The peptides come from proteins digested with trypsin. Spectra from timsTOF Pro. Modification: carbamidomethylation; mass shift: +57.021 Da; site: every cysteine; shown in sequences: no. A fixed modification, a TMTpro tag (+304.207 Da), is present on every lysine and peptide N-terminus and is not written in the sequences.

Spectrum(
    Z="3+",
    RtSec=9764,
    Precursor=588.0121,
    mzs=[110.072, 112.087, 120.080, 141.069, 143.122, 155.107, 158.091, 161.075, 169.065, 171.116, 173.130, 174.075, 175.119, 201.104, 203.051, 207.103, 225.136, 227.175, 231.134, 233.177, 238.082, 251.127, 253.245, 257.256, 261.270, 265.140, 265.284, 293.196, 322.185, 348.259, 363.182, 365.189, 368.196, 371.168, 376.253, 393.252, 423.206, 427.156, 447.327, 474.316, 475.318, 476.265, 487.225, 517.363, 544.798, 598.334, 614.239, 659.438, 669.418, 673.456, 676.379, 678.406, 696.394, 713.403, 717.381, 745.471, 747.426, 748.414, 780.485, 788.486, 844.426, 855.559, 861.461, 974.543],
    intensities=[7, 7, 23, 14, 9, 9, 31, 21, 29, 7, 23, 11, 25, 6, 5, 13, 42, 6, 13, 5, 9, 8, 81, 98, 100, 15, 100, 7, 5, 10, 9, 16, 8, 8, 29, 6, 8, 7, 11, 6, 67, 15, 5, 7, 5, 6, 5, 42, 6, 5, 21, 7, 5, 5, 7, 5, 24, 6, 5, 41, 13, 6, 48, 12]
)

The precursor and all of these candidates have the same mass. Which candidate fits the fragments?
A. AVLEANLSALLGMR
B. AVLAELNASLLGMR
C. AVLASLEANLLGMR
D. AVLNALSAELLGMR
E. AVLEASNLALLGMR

Candidate B.

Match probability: 99%
What each peak is: 112.09 -> R-NH3 immonium; 158.09 -> y1-NH3; 175.12 -> y1; 348.26 -> a1; 363.18 -> y3; 376.25 -> b1; 447.33 -> a2; 475.32 -> b2; 476.27 -> y4; 659.44 -> b4; 676.38 -> y6; 747.43 -> y7; 788.49 -> b5; 844.43 -> y8-NH3; 861.46 -> y8; 974.54 -> y9